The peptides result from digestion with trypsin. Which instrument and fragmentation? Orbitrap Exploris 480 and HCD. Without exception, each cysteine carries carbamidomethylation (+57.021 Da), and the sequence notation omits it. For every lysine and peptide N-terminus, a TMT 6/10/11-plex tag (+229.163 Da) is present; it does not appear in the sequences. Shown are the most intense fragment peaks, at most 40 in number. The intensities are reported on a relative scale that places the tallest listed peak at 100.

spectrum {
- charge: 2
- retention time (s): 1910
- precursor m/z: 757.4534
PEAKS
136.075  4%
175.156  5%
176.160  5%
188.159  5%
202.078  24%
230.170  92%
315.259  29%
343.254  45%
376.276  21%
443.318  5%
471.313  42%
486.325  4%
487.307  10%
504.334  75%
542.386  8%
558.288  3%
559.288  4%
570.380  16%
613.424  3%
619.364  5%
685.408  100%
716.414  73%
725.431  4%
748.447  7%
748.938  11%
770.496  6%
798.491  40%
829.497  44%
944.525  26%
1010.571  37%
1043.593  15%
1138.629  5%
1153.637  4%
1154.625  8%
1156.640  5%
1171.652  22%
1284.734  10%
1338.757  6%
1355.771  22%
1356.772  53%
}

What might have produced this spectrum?
IQVDLPDQK
Certainty: 99%

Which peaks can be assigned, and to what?
376.28 = y1, 504.33 = y2, 619.36 = y3, 716.41 = y4, 829.50 = y5, 944.53 = y6, 1043.59 = y7, 1171.65 = y8, 343.25 = b1, 471.31 = b2, 570.38 = b3, 685.41 = b4, 798.49 = b5, 1010.57 = b7, 1138.63 = b8, 486.33 = y2-H2O, 487.31 = y2-NH3, 1153.64 = y8-H2O, 1154.63 = y8-NH3, 315.26 = a1, 443.32 = a2, 542.39 = a3, 770.50 = a5, 748.45 = precursor-H2O^2, 748.94 = precursor-NH3^2, 230.17 = tag ion

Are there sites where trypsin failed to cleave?
Zero missed sites.

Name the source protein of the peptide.
non-specific protein-tyrosine kinase (EU348_16755, A0A411DQV5, Chryseobacterium indologenes), residues 215 to 223.

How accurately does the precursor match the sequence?
Compared with the calculated m/z (757.4531), the error amounts to +0.3 ppm.

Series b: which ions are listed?
b1, b2, b3, b4, b5, b7 and b8.